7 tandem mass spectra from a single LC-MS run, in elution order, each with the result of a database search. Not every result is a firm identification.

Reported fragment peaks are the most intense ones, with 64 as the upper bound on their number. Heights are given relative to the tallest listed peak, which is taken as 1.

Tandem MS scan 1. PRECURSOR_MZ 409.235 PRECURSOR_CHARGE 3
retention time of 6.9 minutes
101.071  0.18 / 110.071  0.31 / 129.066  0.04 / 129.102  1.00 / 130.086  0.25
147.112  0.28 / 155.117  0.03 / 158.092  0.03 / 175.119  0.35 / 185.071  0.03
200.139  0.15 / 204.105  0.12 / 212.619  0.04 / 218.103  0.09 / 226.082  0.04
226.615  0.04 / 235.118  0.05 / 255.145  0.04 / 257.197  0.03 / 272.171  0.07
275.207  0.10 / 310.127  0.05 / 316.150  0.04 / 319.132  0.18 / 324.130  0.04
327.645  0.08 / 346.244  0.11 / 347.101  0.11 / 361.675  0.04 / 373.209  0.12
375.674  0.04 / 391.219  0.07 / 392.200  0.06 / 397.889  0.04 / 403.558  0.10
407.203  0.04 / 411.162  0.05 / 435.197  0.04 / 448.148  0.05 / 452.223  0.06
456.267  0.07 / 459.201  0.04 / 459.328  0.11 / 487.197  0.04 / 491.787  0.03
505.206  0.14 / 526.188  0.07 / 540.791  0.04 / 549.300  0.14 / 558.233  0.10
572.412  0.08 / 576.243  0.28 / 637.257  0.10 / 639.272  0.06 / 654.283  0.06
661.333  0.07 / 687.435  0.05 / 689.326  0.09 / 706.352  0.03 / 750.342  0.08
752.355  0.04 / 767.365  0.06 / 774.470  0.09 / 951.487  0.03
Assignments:
147.112,y1 +K
275.207,y2 +K
346.244,y3 +A
459.328,y4 +L
572.412,y5 +L
687.435,y6 +N(+0.98)
774.470,y7 +S
456.267,y8++ +H
491.787,y9++ +A
549.300,y10++ +D
452.223,b4
226.615,b4++
654.283,b6 +SN(+0.98)
327.645,b6++
767.365,b7 +L
951.487,b9 +LA
129.102,y1-H2O
130.086,y1-NH3
257.197,y2-H2O
540.791,y10-NH3++
435.197,b4-NH3
218.103,b4-NH3++
637.257,b6-NH3
319.132,b6-NH3++
750.342,b7-NH3
375.674,b7-NH3++
403.558,p-NH3+++
200.139,internal-AK
316.150,internal-SN(+0.98)L
324.130,internal-DAH
411.162,internal-DAHS
110.071,immonium H
First choice: KDAHSN(+0.98)LLAKK, probability 99%
Chemical formula: C53H92N16O17
Monoisotopic mass: 1224.6826 Da
Explained intensity: 61%
Precursor neutral mass: 1224.683 Da

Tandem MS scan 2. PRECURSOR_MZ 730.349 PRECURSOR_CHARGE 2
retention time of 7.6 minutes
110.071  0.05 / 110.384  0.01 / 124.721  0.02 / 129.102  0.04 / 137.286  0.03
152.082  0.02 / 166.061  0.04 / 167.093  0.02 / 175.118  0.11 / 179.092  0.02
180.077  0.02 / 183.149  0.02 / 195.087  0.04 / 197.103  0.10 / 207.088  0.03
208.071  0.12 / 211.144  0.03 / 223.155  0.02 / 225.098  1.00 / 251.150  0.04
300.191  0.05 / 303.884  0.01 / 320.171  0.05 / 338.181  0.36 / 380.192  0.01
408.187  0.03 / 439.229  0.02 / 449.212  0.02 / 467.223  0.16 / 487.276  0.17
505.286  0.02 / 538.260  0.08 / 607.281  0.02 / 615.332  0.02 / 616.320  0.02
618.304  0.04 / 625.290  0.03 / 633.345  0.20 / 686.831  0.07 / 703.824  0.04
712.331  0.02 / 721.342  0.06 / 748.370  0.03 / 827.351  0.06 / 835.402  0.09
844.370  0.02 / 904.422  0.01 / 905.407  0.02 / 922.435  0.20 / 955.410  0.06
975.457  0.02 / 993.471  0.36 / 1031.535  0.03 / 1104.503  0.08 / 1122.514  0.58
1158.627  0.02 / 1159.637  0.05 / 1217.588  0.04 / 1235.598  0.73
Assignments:
175.118,y1 +R
505.286,y3 +W(+15.99)K
633.345,y4 +Q
748.370,y5 +D
835.402,y6 +S
922.435,y7 +S
993.471,y8 +A
1122.514,y9 +E
1235.598,y10 +L
618.304,y10++
686.831,y11++ +H
225.098,b2 +SH
338.181,b3 +L
467.223,b4 +E
538.260,b5 +A
625.290,b6 +S
712.331,b7 +S
827.351,b8 +D
955.410,b9 +Q
487.276,y3-H2O
615.332,y4-H2O
616.320,y4-NH3
904.422,y7-H2O
905.407,y7-NH3
975.457,y8-H2O
1104.503,y9-H2O
1217.588,y10-H2O
207.088,b2-H2O
320.171,b3-H2O
449.212,b4-H2O
607.281,b6-H2O
197.103,a2
439.229,a4
721.342,p-H2O++
223.155,internal-HL-CO
251.150,internal-HL
380.192,internal-HLE
110.071,immonium H
First choice: SHLEASSDQW(+15.99)KR, probability 70%
Precursor neutral mass: 1458.683 Da

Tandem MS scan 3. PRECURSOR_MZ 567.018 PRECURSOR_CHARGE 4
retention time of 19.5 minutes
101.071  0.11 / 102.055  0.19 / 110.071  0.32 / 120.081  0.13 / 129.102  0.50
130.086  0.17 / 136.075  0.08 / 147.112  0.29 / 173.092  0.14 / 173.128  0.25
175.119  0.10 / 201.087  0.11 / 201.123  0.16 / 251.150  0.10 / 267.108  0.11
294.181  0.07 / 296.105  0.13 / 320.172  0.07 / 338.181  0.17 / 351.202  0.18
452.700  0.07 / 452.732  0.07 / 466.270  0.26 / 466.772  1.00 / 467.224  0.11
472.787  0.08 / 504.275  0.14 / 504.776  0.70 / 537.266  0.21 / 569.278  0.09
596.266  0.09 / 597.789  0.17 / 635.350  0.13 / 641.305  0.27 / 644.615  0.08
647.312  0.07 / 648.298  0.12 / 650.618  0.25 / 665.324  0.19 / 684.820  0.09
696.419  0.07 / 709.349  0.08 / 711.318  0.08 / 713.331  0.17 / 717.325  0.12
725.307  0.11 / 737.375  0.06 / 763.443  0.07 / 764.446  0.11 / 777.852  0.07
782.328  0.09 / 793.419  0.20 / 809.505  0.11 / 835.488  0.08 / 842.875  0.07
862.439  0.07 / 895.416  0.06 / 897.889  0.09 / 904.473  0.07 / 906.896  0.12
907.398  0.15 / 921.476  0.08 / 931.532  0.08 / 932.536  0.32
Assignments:
147.112,y1 +K
294.181,y2 +F
351.202,y3 +G
537.266,y5 +GE
665.324,y6 +Q
793.419,y7 +K
921.476,y8 +Q
569.278,y10++ +SE
597.789,y11++ +G
641.305,y12++ +S
684.820,y13++ +S
713.331,y14++ +G
777.852,y15++ +E
906.896,y17++ +EE
650.618,y18+++ +H
717.325,y20+++ +SL
201.123,b2 +LS
709.349,b6
895.416,b8 +EG
129.102,y1-H2O
130.086,y1-NH3
647.312,y6-H2O
648.298,y6-NH3
452.732,y8-NH3++
897.889,y17-H2O++
173.128,a2
251.150,internal-LH
267.108,internal-HE
320.172,internal-SLH-H2O
338.181,internal-SLH
467.224,internal-SLHE
101.071,immonium Q
102.055,immonium E
110.071,immonium H
120.081,immonium F
907.398,y17++ isotope
First choice: LSLHEEEGSSGSEQKQGEGFK as its M+2 isotope, probability 99%
Chemical formula: C94H147N27O38
Monoisotopic mass: 2262.0400 Da
Explained intensity: 55%
Precursor neutral mass: 2264.043 Da (M+2 peak)

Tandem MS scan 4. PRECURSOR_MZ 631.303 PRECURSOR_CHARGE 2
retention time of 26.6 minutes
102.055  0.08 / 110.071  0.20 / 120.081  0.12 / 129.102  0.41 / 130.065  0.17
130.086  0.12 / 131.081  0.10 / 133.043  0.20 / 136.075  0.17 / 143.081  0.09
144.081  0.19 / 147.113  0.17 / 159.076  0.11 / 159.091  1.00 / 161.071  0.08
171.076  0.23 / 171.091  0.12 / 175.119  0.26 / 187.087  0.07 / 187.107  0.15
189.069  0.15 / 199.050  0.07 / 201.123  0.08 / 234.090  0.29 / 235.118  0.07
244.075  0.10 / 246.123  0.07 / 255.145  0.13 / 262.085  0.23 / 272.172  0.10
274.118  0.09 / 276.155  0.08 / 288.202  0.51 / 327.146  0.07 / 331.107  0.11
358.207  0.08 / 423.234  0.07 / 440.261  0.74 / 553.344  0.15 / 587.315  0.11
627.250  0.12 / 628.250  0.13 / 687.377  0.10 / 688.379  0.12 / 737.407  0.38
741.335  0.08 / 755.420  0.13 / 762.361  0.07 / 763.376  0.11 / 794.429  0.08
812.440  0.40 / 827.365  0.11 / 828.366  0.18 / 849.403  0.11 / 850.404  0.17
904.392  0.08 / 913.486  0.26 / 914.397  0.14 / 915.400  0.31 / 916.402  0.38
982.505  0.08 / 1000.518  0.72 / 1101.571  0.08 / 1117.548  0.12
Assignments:
175.119,y1 +R
272.172,y2 +P
440.261,y4 +PA
553.344,y5 +I
755.420,y6 +W(+15.99)
812.440,y7 +G
913.486,y8 +T
1000.518,y9 +S
1101.571,y10 +T
262.085,b2 +C(+57.02)T
255.145,y2-NH3
423.234,y4-NH3
982.505,y9-H2O
244.075,b2-H2O
331.107,b3-H2O
133.043,a1
234.090,a2
131.081,internal-TG-CO
159.076,internal-TG
159.091,immonium W
First choice: C(+57.02)TSTGW(+15.99)IPAPR, probability 90%
Chemical formula: C54H84N16O17S
Monoisotopic mass: 1260.5921 Da
Explained intensity: 44%
Precursor neutral mass: 1260.591 Da

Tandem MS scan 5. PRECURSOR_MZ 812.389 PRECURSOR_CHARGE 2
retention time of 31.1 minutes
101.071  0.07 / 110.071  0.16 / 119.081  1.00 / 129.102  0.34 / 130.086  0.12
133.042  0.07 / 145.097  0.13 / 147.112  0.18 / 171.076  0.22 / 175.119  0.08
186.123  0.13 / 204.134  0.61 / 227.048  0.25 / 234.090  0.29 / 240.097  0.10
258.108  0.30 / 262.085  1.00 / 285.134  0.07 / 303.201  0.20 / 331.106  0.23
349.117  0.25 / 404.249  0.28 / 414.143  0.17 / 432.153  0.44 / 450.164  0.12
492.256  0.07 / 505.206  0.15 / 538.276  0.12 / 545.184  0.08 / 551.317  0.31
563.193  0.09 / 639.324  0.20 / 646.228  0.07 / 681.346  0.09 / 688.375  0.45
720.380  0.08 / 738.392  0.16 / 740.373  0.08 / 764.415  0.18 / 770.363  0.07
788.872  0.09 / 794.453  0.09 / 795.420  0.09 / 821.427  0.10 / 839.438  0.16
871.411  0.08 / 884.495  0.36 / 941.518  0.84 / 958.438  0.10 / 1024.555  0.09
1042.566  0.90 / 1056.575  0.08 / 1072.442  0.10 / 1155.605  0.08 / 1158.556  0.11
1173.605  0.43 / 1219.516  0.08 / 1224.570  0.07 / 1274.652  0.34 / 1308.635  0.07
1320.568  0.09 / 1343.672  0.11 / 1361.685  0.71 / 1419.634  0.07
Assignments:
147.112,y1 +K
204.134,y2 +G
303.201,y3 +V
404.249,y4 +T
551.317,y5 +F
688.375,y6 +H
884.495,y8 +PV
941.518,y9 +G
1042.566,y10 +T
1173.605,y11 +M
1274.652,y12 +T
1361.685,y13 +S
681.346,y13++
262.085,b2 +TC(+57.02)
349.117,b3 +S
450.164,b4 +T
1219.516,b11
1320.568,b12 +T
1419.634,b13 +V
129.102,y1-H2O
130.086,y1-NH3
186.123,y2-H2O
1024.555,y10-H2O
1155.605,y11-H2O
1343.672,y13-H2O
331.106,b3-H2O
432.153,b4-H2O
563.193,b5-H2O
234.090,a2
285.134,internal-HF
110.071,immonium H
133.042,immonium C(cam)
First choice: TC(+57.02)STMTGPVHFTVGK as its M+1 isotope, probability 99%
Chemical formula: C69H111N19O22S2
Monoisotopic mass: 1621.7592 Da
Explained intensity: 67%
Precursor neutral mass: 1622.763 Da (M+1 peak)

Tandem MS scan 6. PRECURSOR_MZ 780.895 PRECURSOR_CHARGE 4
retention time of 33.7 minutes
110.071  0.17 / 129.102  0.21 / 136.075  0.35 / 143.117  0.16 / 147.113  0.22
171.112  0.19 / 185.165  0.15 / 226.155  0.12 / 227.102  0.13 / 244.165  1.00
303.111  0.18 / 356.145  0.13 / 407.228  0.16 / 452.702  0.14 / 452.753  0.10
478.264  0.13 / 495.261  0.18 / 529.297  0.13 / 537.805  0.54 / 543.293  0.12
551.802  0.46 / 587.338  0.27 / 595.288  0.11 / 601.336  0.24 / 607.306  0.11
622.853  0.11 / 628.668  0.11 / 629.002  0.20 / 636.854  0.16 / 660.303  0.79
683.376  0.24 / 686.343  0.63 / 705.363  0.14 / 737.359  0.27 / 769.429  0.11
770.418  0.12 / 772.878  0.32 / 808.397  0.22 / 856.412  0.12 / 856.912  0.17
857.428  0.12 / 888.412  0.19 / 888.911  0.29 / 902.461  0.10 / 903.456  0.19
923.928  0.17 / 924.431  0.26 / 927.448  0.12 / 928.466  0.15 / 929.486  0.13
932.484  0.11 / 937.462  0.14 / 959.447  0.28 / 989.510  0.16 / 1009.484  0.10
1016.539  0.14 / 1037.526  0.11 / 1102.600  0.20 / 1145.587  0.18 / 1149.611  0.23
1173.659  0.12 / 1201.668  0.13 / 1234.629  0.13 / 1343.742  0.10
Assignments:
147.113,y1 +K
244.165,y2 +P
407.228,y3 +Y
478.264,y4 +A
607.306,y5 +E
1037.526,y9
737.359,y14++
772.878,y15++ +A
808.397,y16++ +A
888.412,y17++ +C(+57.02)
923.928,y18++ +A
959.447,y19++ +A
769.429,b7
932.484,b8 +Y
989.510,b9 +G
495.261,b9++
1102.600,b10 +L
551.802,b10++
1201.668,b11 +V
601.336,b11++
636.854,b12++ +A
1343.742,b13 +A
129.102,y1-H2O
226.155,y2-H2O
705.363,y14-CH4SO++
856.412,y17-CH4SO++
927.448,y19-CH4SO++
543.293,b10-NH3++
143.117,internal-GL-CO
171.112,internal-GL
303.111,internal-AAC(+57.02)
110.071,immonium H
136.075,immonium Y
856.912,y17-CH4SO++ isotope
888.911,y17++ isotope
924.431,y18++ isotope
First choice: LRKEGGQYGLVAAC(+57.02)AAGGQGHAM(+15.99)IVEAYPK as its M+2 isotope, probability 99%
Chemical formula: C135H216N40O41S2
Monoisotopic mass: 3117.5488 Da
Explained intensity: 58%
Precursor neutral mass: 3119.551 Da (M+2 peak)

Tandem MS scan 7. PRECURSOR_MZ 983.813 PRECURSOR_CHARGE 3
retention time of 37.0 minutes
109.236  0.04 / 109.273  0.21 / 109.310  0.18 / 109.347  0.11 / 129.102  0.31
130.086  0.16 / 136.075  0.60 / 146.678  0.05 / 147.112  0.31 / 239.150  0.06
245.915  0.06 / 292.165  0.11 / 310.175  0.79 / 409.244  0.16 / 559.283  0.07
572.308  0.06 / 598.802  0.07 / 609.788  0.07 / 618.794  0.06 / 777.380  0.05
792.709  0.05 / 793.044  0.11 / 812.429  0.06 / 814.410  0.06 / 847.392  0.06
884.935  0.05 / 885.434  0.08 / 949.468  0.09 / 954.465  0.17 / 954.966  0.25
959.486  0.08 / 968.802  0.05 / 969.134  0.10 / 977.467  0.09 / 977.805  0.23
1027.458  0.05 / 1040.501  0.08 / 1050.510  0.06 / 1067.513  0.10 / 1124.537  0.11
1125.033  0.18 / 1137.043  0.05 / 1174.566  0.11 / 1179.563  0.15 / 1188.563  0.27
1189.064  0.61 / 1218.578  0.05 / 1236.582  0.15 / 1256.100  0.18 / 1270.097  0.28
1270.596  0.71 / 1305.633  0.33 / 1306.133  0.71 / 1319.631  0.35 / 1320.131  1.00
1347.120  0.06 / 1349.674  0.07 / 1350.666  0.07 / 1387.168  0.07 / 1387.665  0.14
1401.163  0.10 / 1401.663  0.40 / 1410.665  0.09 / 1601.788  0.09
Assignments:
147.112,y1 +K
310.175,y2 +Y
409.244,y3 +V
572.308,y4 +Y
814.410,y6 +NQ
1040.501,y8 +PE
598.802,y9++ +R
884.935,y14++
777.380,b6
949.468,b8 +TA
1050.510,b9 +T
1179.563,b10 +E
1236.582,b11 +G
618.794,b11++
1349.674,b12 +I
954.465,b16++
1067.513,b18++ +PE
1124.537,b19++ +N
1188.563,b20++ +Q
1270.097,b21++ +Y
1319.631,b22++ +V
1401.163,b23++ +Y
129.102,y1-H2O
130.086,y1-NH3
292.165,y2-H2O
239.150,b2-NH3
1218.578,b11-H2O
609.788,b11-H2O++
977.467,p-NH3+++
136.075,immonium Y
885.434,y14++ isotope
954.966,b16++ isotope
977.805,p-NH3+++ isotope
1125.033,b19++ isotope
1189.064,b20++ isotope
1270.596,b21++ isotope
1320.131,b22++ isotope
1350.666,b12 isotope
1401.663,b23++ isotope
First choice: VREQYTTATEGIC(+57.02)IERPENQYVYK as its M+2 isotope, probability 99%
Chemical formula: C128H199N35O43S
Monoisotopic mass: 2946.4182 Da
Explained intensity: 73%
Precursor neutral mass: 2948.417 Da (M+2 peak)

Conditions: Sample origin: Homo sapiens. Experimental condition: material: right atrium biopsy; clinical group: mitral valve regurgitation; fraction: 11. Proteins were digested with trypsin. Fragmentation was carried out by HCD, with Q Exactive as the instrument.